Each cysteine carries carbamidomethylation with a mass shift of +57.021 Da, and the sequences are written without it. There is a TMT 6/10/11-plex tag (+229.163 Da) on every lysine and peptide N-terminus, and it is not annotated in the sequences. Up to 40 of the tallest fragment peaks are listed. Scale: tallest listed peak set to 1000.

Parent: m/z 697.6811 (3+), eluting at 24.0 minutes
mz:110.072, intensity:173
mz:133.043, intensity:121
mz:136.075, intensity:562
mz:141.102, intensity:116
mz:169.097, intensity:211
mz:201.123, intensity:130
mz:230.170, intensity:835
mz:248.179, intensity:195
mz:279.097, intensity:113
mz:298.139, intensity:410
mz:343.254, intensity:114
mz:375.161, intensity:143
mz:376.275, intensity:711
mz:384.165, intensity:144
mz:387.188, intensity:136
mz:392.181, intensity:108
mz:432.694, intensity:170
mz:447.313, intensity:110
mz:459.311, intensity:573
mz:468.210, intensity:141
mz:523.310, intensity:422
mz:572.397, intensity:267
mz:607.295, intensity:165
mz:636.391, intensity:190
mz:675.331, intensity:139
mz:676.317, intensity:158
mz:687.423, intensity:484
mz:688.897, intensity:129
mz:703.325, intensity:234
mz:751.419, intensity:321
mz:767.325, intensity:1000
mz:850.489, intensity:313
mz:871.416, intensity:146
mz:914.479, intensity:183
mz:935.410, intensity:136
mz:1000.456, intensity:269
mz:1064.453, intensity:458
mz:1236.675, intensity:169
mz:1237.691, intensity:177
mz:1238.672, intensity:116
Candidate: M(ox)ETCPAELYDIM(ox)K
Match confidence: 0.99
Molecular formula: C84[13C]8H149N17[15N]2O29S3 | Theoretical neutral mass: 2090.0140 Da | Mass error: +3.6 ppm | Explained intensity: 74% | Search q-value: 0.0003 | Protein: Tyrosine-protein kinase (LYN, A0A8V0XKJ7) | Position in protein: 500-512 | Taxon: Gallus gallus | Order not shown by the fragments: M1-T3, P5-A6
Assigned peaks:
133.043 → imm(C(cam))
136.075 → imm(Y)
230.170 → intact tag
298.139 → int(PAE)
376.275 → y1
392.181 → int(LYD)
459.311 → y2-CH4SO
523.310 → y2
572.397 → y3-CH4SO
607.295 → b3
636.391 → y3
687.423 → y4-CH4SO
703.325 → b4-CH4SO
751.419 → y4
767.325 → b4
850.489 → y5-CH4SO
871.416 → b6-CH4SO
914.479 → y5
935.410 → b6
1000.456 → b7-CH4SO
1064.453 → b7

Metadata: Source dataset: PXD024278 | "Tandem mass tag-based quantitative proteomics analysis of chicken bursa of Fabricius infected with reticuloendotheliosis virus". The sample material stems from Gallus gallus. Sample details: strain: specific-pathogen-free chicken; material: bursa of Fabricius; fraction: 5. Digest: trypsin. Fragmentation was carried out by HCD, with Q Exactive Plus as the instrument.